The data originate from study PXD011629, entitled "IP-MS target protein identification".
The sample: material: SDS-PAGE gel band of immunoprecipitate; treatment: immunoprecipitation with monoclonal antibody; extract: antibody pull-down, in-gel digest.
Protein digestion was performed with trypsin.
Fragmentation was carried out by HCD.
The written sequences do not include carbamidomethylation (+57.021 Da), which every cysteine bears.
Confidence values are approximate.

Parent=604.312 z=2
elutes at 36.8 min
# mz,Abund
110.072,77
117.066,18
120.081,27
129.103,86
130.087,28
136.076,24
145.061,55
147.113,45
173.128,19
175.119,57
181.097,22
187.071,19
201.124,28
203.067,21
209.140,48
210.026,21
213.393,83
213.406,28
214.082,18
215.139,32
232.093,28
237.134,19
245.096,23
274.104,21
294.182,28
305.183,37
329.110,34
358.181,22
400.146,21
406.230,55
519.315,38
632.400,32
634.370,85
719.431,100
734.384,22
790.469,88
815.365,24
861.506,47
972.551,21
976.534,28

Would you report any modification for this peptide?
No.

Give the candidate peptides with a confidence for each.
SGSDAASLLTSAK - 99%

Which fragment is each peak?
117.07 -> a2, 129.10 -> y1-H2O, 130.09 -> y1-NH3, 145.06 -> b2, 147.11 -> y1, 187.07 -> internal DA, 201.12 -> y2-NH3, 203.07 -> internal SD, 214.08 -> b3-H2O, 215.14 -> internal LT, 232.09 -> b3, 274.10 -> internal SDA, 305.18 -> y3, 329.11 -> b4-H2O, 400.15 -> b5-H2O, 406.23 -> y4, 519.32 -> y5, 632.40 -> y6, 719.43 -> y7, 790.47 -> y8, 861.51 -> y9, 976.53 -> y10